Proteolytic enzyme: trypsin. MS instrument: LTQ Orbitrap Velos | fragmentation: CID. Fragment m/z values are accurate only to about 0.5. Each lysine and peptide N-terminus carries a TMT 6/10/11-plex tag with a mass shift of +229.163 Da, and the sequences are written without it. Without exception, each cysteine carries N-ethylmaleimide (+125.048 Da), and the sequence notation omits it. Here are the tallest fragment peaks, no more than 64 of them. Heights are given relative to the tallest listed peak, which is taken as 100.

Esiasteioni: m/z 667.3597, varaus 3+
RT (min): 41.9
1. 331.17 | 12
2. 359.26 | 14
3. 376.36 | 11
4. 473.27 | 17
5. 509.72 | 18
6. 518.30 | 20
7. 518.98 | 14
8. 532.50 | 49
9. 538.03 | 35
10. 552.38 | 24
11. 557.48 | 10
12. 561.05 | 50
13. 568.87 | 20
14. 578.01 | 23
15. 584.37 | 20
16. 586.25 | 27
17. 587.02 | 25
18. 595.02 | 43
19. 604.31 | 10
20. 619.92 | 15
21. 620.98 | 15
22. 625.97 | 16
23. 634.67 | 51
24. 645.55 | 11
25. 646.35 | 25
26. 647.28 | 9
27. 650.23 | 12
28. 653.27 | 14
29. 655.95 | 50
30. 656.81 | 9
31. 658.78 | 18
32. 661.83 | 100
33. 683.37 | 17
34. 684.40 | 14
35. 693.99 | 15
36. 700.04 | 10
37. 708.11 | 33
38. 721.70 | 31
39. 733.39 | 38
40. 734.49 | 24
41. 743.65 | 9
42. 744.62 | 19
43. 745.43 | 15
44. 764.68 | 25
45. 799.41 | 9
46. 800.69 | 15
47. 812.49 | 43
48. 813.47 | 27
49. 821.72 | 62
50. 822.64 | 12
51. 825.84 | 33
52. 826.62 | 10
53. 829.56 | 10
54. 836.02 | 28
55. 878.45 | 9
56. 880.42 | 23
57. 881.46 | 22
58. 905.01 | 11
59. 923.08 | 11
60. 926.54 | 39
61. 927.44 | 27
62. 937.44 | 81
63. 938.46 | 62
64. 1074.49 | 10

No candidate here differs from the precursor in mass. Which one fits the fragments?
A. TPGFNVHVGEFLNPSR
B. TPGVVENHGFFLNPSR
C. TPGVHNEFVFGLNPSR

B
b and y ions that find a matching peak: 12 for A, 20 for B and 10 for C.

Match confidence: near certain
Matched peaks: 331.17: b(1), 359.26: y(3), 473.27: y(4), 532.50: b(8)(2+), 538.03: y(9)(2+), 561.05: b(9)(2+), 584.37: b(4), 586.25: y(5), 595.02: y(10)(2+), 634.67: b(10)(2+), 683.37: b(5), 708.11: b(11)(2+), 733.39: y(6), 764.68: b(12)(2+), 812.49: b(6), 813.47: b(6)+i, 821.72: b(13)(2+), 880.42: y(7), 926.54: b(7), 927.44: b(7)+i, 937.44: y(8), 938.46: y(8)+i, 1074.49: y(9)